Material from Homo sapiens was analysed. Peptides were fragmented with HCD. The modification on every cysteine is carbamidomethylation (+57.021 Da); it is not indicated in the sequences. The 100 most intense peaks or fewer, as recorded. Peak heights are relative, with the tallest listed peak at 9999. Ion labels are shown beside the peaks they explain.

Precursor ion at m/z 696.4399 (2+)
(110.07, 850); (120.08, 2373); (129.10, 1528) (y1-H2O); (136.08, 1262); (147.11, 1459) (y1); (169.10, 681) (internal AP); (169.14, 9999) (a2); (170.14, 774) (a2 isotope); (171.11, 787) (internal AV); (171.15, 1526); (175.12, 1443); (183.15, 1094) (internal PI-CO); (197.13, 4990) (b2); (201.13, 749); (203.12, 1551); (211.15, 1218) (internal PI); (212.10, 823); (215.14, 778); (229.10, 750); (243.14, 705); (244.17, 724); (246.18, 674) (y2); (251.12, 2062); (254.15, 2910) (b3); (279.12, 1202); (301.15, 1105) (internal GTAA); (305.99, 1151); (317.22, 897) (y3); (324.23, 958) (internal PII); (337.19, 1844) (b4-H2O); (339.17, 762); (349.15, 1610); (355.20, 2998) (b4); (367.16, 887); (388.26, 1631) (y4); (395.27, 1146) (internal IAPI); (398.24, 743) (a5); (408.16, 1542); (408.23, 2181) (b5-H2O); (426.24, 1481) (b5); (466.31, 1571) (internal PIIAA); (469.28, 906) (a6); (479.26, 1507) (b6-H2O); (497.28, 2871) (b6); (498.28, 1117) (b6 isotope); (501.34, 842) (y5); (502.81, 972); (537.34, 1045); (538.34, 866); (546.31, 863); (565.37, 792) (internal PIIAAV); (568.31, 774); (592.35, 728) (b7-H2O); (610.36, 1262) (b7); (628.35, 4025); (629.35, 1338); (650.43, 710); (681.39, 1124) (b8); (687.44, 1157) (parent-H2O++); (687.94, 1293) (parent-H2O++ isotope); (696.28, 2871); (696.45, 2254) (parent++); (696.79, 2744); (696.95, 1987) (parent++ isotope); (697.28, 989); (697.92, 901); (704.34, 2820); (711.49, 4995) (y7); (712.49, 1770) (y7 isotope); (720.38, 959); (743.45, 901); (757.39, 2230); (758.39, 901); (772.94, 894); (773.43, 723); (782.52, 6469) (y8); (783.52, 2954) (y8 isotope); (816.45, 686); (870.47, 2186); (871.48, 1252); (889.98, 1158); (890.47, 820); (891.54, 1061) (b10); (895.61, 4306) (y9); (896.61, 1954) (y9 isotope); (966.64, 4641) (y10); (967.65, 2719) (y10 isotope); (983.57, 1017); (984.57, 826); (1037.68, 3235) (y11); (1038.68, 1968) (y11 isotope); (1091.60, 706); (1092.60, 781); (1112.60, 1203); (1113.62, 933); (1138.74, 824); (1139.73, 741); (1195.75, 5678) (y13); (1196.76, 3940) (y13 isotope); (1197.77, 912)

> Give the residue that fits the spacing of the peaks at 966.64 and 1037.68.
The peaks are 71.04 apart, matching alanine (A) with residue mass 71.04.

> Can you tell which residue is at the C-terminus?
Residue: lysine (K).

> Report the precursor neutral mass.
Take the m/z, subtract 1.00728, multiply what remains by 2, and you get 1390.865 Da.

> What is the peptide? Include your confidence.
{"PVGTAAIAPIIAAVK": 0.99}

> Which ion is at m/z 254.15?
At m/z 254.15: b3, corresponding to the first 3 residues (PVG), charge 1+.

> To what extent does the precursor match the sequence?
Since the calculated m/z is 696.4347, the error works out to +7.5 ppm.

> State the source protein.
Zinc phosphodiesterase ELAC protein 2 (ELAC2, Q9BQ52), residues 265 to 279.

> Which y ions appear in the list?
y1, y2, y3, y4, y5, y7, y8, y9, y10, y11 and y13.